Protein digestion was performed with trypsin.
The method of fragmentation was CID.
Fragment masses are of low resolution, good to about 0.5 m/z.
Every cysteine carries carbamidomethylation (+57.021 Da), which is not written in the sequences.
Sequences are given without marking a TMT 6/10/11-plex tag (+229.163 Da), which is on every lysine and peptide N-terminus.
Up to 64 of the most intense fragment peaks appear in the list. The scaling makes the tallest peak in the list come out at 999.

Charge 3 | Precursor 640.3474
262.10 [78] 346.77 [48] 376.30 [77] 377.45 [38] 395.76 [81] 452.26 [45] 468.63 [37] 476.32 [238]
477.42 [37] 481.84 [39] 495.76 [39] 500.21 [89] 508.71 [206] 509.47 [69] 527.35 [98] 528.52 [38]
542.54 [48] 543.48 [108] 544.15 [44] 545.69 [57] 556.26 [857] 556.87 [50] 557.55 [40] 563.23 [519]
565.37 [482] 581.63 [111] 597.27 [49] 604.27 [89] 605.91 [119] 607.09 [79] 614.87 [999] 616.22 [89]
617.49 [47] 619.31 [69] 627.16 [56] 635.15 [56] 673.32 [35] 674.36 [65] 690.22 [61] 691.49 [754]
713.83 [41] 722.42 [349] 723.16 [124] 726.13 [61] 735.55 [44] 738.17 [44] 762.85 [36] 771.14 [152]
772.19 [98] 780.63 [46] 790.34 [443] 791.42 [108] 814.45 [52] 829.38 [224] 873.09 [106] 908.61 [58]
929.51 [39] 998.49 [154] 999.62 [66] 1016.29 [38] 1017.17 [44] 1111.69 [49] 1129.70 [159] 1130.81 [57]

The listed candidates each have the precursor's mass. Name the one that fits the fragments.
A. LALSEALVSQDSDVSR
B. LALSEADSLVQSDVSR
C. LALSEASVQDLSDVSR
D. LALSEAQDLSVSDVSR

The answer is LALSEADSLVQSDVSR, option B.

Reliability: 0.99
Peak assignments:
| m/z | ion |
|---|---|
| 262.10 | y2 |
| 395.76 | y7++ |
| 452.26 | y8++ |
| 476.32 | y4 |
| 477.42 | y4 13C |
| 495.76 | y9++ |
| 508.71 | b8++ |
| 527.35 | b3 |
| 528.52 | b3 13C |
| 556.26 | b9-H2O++ |
| 563.23 | y5 |
| 565.37 | b9++ |
| 605.91 | b10-H2O++ |
| 614.87 | b10++ |
| 673.32 | y6-H2O |
| 674.36 | y6-NH3 |
| 691.49 | y6 |
| 722.42 | b12++ |
| 771.14 | b13-H2O++ |
| 790.34 | y7 |
| 791.42 | y7 13C |
| 814.45 | b6 |
| 829.38 | b14++ |
| 873.09 | b15++ |
| 929.51 | b7 |
| 1111.69 | b9-H2O |
| 1129.70 | b9 |
| 1130.81 | b9 13C |